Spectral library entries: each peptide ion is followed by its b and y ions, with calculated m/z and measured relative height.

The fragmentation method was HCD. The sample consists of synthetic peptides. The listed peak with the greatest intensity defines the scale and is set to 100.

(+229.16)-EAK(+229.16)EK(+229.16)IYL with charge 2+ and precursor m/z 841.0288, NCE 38
359.213 33 [b(1)+]
430.250 12 [b(2)+]
458.779 12 [b(4)++]
626.407 6 [y(6)++]
637.408 100 [b(5)++]
661.926 36 [y(7)++]
693.950 72 [b(6)++]
765.507 26 [y(4)+]
775.482 60 [b(7)++]
787.508 25 [b(3)+]
894.550 14 [y(5)+]
916.550 33 [b(4)+]
1251.808 7 [y(6)+]
1322.845 15 [y(7)+]

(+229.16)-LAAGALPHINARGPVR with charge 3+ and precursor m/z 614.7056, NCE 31
175.119 6 [y(1)+]
343.254 3 [b(1)+]
414.291 2 [b(2)+]
428.262 1 [y(4)+]
480.795 2 [b(8)++]
558.823 2 [y(10)++]
613.387 2 [b(5)+]
615.365 100 [y(11)++]
679.394 2 [y(13)++]
707.928 1 [b(12)++]
714.913 2 [y(14)++]
726.471 4 [b(6)+]
750.431 6 [y(15)++]
834.499 6 [b(15)++]

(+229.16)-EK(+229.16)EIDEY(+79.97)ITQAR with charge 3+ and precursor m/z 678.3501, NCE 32
175.119 34 [y(1)+]
246.156 11 [y(2)+]
358.739 4 [b(2)++]
359.213 8 [b(1)+]
374.215 7 [y(3)+]
423.260 39 [b(3)++]
475.262 5 [y(4)+]
479.802 28 [b(4)++]
537.316 100 [b(5)++]
588.346 6 [y(5)+]
601.837 15 [b(6)++]
723.352 24 [b(7)++]
779.894 16 [b(8)++]
830.418 9 [b(9)++]
837.919 10 [y(11)++]
894.447 11 [b(10)++]
929.966 16 [b(11)++]
960.419 28 [y(7)+]
1075.446 13 [y(8)+]
1188.530 4 [y(9)+]

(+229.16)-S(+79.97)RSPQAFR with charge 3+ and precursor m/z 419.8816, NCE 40
175.119 50 [y(1)+]
277.138 3 [b(2)++]
309.672 9 [y(5)++]
322.187 9 [y(2)+]
393.224 100 [y(3)+]
397.169 1 [b(1)+]
433.210 3 [b(5)++]
468.729 1 [b(6)++]
521.283 17 [y(4)+]
618.336 32 [y(5)+]
705.368 11 [y(6)+]

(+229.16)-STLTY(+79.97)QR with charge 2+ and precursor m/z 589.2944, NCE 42
175.119 100 [y(1)+]
303.178 10 [y(2)+]
317.202 25 [b(1)+]
418.250 38 [b(2)+]
531.334 46 [b(3)+]
546.207 7 [y(3)+]
632.382 47 [b(4)+]
647.255 14 [y(4)+]
760.339 10 [y(5)+]
861.387 14 [y(6)+]
875.411 8 [b(5)+]

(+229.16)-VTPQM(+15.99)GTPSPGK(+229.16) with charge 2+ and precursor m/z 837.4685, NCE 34
329.239 70 [b(1)+]
376.276 12 [y(1)+]
430.286 100 [b(2)+]
433.297 3 [y(2)+]
530.350 65 [y(3)+]
617.382 6 [y(4)+]
622.829 13 [y(10)++]
655.398 11 [b(4)+]
673.353 9 [y(11)++]
714.435 69 [y(5)+]
802.433 3 [b(5)+]
815.482 14 [y(6)+]
859.455 1 [b(6)+]
872.504 12 [y(7)+]
960.502 7 [b(7)+]
1019.539 2 [y(8)+]
1144.587 3 [b(9)+]
1244.651 8 [y(10)+]
1345.698 3 [y(11)+]

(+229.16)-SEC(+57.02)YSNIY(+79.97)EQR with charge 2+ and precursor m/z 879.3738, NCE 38
175.119 86 [y(1)+]
303.178 100 [y(2)+]
317.202 44 [b(1)+]
432.220 12 [y(3)+]
446.245 50 [b(2)+]
606.275 45 [b(3)+]
675.250 19 [y(4)+]
769.339 32 [b(4)+]
788.334 8 [y(5)+]
856.371 24 [b(5)+]
902.377 14 [y(6)+]
970.414 65 [b(6)+]
989.409 18 [y(7)+]
1083.498 26 [b(7)+]
1152.472 9 [y(8)+]
1312.503 7 [y(9)+]
1326.527 9 [b(8)+]
1441.545 6 [y(10)+]
1455.570 7 [b(9)+]

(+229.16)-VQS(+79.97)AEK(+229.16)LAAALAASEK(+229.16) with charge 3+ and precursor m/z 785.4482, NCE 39
329.239 71 [b(1)+]
332.197 3 [y(4)++]
376.276 100 [y(1)+]
457.297 36 [b(2)+]
505.318 27 [y(2)+]
591.320 18 [b(6)++]
592.350 66 [y(3)+]
647.862 17 [b(7)++]
663.387 69 [y(4)+]
683.381 18 [b(8)++]
718.899 23 [b(9)++]
734.425 83 [y(5)+]
754.418 27 [b(10)++]
765.985 17 [y(11)++]
810.960 10 [b(11)++]
824.375 4 [b(5)+]
830.506 8 [y(12)++]
846.479 7 [b(12)++]
847.509 35 [y(6)+]
866.024 17 [y(13)++]
881.997 4 [b(13)++]
918.546 32 [y(7)+]
989.583 27 [y(8)+]
1060.620 39 [y(9)+]
1173.704 11 [y(10)+]